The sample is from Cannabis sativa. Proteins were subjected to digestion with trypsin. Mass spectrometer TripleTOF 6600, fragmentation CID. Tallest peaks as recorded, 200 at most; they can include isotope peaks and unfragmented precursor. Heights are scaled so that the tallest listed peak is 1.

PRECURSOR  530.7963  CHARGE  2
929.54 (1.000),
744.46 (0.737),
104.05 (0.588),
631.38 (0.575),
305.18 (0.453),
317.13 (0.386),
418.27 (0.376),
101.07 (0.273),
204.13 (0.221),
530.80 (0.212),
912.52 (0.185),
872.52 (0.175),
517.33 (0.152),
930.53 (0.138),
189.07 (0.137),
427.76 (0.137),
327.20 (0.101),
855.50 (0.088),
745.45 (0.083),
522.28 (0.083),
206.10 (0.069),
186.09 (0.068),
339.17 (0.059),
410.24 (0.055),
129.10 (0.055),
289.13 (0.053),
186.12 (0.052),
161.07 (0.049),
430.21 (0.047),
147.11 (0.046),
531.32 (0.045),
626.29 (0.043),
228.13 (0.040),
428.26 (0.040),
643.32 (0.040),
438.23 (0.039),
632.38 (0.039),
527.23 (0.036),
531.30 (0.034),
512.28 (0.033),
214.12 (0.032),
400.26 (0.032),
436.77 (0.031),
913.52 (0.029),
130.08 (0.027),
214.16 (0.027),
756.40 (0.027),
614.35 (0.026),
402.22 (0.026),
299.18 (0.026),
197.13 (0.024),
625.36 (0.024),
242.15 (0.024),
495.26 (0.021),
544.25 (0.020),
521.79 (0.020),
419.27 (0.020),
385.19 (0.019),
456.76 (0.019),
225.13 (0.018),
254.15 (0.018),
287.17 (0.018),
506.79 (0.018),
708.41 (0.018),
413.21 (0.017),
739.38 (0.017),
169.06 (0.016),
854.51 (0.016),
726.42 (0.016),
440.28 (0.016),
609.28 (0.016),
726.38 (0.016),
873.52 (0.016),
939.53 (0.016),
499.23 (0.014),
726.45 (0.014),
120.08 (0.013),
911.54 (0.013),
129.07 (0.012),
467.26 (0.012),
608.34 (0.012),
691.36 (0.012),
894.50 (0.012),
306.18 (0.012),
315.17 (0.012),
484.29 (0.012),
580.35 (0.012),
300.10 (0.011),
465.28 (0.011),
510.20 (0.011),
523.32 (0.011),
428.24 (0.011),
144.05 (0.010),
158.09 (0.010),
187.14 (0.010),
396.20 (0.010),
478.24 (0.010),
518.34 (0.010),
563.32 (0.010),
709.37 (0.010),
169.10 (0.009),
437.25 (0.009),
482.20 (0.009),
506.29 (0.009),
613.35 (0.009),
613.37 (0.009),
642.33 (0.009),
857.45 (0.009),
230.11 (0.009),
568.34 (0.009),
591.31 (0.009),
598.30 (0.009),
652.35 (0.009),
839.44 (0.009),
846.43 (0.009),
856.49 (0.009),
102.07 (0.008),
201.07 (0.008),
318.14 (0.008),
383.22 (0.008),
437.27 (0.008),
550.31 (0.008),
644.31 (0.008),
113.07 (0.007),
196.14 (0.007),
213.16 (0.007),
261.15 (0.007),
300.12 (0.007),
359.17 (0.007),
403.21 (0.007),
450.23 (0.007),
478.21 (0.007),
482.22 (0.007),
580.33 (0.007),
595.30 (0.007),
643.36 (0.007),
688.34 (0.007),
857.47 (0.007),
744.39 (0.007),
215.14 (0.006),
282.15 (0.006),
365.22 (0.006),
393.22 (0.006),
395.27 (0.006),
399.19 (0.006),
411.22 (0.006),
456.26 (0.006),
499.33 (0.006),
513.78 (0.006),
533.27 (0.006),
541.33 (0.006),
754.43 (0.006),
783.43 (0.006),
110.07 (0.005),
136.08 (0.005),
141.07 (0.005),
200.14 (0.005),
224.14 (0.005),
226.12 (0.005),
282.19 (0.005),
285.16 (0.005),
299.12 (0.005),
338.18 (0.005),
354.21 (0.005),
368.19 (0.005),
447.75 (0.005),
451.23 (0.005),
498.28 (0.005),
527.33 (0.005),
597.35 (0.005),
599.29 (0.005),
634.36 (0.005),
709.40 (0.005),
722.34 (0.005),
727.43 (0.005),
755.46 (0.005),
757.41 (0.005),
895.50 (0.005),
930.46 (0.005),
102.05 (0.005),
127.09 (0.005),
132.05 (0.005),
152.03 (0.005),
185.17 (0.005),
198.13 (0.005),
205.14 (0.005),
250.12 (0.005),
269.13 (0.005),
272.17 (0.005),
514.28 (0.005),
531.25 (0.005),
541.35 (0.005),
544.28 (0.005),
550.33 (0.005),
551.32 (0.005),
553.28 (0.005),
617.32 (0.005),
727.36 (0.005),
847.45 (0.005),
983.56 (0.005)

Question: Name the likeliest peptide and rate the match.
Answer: MGQLNVLTGK - 99%

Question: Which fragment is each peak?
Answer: 101.07 is Imm-Q; 102.07 is Imm-Q M+1; 104.05 is Imm-M; 129.10 is y1-H2O; 130.08 is y1-NH3; 147.11 is y1; 158.09 is internal-GQ-CO; 161.07 is a2; 186.09 is internal-GQ; 186.12 is y2-H2O; 187.14 is internal-LT-CO; 189.07 is b2; 197.13 is internal-LT-H2O; 198.13 is internal-LT-H2O M+1; 200.14 is internal-LN-CO; 204.13 is y2; 213.16 is internal-VL; 214.12 is internal-NV; 214.16 is internal-QL-CO; 215.14 is internal-LT; 228.13 is internal-LN; 242.15 is internal-QL; 287.17 is y3-H2O; 289.13 is a3; 299.12 is b3-H2O; 300.10 is b3-NH3; 305.18 is y3; 306.18 is y3 M+1; 317.13 is b3; 327.20 is internal-LNV; 402.22 is a4; 418.27 is y4; 419.27 is y4 M+1; 427.76 is y8-H2O++; 428.26 is y8-H2O++ M+1; 430.21 is b4; 436.77 is y8++; 437.27 is y8++ M+1; 440.28 is internal-LNVL; 456.26 is y9-H2O++; 456.76 is y9-NH3++; 465.28 is y9++; 499.33 is y5-H2O; 517.33 is y5; 518.34 is y5 M+1; 521.79 is precursor-H2O++; 522.28 is precursor-NH3++; 527.23 is b5-NH3; 530.80 is precursor++; 531.30 is precursor++ M+1; 544.25 is b5; 613.37 is y6-H2O; 614.35 is y6-NH3; 626.29 is b6-NH3; 631.38 is y6; 632.38 is y6 M+1; 643.32 is b6; 726.45 is y7-H2O; 739.38 is b7-NH3; 744.46 is y7; 756.40 is b7; 757.41 is b7 M+1; 839.44 is b8-H2O; 854.51 is y8-H2O; 855.50 is y8-NH3; 857.45 is b8; 872.52 is y8; 873.52 is y8 M+1; 912.52 is y9-NH3; 913.52 is y9-NH3 M+1; 929.54 is y9

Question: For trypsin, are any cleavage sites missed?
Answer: Zero missed sites.